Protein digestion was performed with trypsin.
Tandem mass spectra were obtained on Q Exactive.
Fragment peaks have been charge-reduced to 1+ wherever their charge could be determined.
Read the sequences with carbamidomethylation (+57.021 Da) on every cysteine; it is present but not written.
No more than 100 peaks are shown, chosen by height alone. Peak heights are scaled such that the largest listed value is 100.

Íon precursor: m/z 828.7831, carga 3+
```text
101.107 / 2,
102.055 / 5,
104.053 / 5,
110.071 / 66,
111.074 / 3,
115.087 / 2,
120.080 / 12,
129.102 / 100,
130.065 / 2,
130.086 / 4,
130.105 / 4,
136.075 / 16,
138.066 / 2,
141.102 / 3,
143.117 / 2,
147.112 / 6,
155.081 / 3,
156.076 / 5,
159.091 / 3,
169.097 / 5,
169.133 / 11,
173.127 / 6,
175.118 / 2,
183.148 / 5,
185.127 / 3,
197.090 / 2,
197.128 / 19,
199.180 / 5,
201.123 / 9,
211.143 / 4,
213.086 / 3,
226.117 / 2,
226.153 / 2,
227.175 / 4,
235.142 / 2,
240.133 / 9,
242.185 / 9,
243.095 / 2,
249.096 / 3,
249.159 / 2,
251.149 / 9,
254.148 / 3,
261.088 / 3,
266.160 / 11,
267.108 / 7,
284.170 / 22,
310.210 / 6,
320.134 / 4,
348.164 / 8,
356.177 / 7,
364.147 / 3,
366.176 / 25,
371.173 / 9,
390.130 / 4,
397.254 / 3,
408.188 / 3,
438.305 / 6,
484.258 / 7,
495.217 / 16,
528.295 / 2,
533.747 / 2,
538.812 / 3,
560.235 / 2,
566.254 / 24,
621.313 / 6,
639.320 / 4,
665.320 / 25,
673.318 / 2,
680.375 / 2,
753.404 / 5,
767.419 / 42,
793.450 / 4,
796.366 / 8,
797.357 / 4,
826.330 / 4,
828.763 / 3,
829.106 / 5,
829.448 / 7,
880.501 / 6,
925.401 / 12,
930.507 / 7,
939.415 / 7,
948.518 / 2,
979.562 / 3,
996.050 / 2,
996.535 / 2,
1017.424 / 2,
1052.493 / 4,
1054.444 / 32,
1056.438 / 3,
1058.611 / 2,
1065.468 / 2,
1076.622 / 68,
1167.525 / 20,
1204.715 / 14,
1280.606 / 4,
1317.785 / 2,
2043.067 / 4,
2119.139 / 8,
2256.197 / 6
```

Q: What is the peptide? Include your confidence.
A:
1. DLHEAVMEEIIKPVIPAAMLHK, very strong

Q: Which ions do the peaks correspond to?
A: 101.107 -> K immonium; 102.055 -> E immonium; 104.053 -> M immonium; 110.071 -> H immonium; 111.074 -> H immonium iso1; 129.102 -> y1-H2O; 130.086 -> y1-NH3; 130.105 -> y1-H2O iso1; 141.102 -> internal PA-CO; 147.112 -> y1; 169.097 -> internal PA; 169.133 -> internal PV-CO; 183.148 -> internal IP-CO; 197.128 -> internal PV; 199.180 -> internal II-CO; 201.123 -> a2; 211.143 -> internal IP; 226.153 -> internal KP; 227.175 -> internal II; 240.133 -> internal PAA; 242.185 -> internal IK; 249.096 -> internal HE-H2O; 251.149 -> internal LH; 261.088 -> internal ME; 266.160 -> y2-H2O; 267.108 -> internal HE; 284.170 -> y2; 310.210 -> internal PVI; 348.164 -> b3-H2O; 366.176 -> b3; 371.173 -> internal PAAM; 390.130 -> internal MEE; 397.254 -> y3; 438.305 -> internal IKPV; 484.258 -> internal PAAML; 495.217 -> b4; 528.295 -> y4; 538.812 -> y10^2; 566.254 -> b5; 621.313 -> internal PAAMLH; 665.320 -> b6; 767.419 -> y7; 796.366 -> b7; 880.501 -> y8; 925.401 -> b8; 979.562 -> y9; 1054.444 -> b9; 1076.622 -> y10; 1167.525 -> b10; 1204.715 -> y11; 1280.606 -> b11; 1317.785 -> y12; 2119.139 -> y19; 2256.197 -> y20

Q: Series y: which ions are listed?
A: y1, y2, y3, y4, y7, y8, y9, y10, y11, y12, y19 and y20.

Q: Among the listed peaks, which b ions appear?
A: b3, b4, b5, b6, b7, b8, b9, b10 and b11.